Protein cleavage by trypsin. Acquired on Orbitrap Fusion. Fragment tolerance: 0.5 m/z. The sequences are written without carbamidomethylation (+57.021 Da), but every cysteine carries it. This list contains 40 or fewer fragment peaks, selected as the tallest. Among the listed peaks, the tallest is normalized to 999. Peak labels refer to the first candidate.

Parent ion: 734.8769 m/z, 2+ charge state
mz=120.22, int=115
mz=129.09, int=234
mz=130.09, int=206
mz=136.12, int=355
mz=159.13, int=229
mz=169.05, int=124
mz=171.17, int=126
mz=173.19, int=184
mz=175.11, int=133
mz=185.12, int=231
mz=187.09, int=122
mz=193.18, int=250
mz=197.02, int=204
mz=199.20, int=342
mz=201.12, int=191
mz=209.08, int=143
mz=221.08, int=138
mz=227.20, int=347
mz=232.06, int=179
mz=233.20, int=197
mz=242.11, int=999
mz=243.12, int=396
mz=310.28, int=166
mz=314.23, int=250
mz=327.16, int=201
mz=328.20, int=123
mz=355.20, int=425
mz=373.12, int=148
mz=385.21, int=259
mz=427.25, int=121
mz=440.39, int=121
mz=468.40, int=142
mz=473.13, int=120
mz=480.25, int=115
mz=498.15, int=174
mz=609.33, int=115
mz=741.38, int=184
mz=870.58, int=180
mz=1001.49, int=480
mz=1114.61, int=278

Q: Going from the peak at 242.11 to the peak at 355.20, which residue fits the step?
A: The spacing of 113.09 matches leucine or isoleucine (L/I), whose residue mass is 113.08.

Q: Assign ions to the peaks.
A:
y3 +AHS: 314.23
y4 +A: 385.21
y5 +L: 498.15
y7 +DQ: 741.38
y8 +E: 870.58
y9 +M: 1001.49
y10 +L: 1114.61
b2 +GA: 129.09
b3 +L: 242.11
b4 +L: 355.20
b5 +L: 468.40
y5-H2O: 480.25
y6-NH3: 609.33
a4: 327.16
a5: 440.39

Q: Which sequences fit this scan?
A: GALLLMEDQLAAHS
ID confidence: 99%

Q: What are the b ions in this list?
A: b2, b3, b4 and b5.

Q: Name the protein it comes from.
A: protein-glutamate O-methyltransferase (MSMEI_5400, I7GED7), residues 640 to 653 (shared; other genes: 1).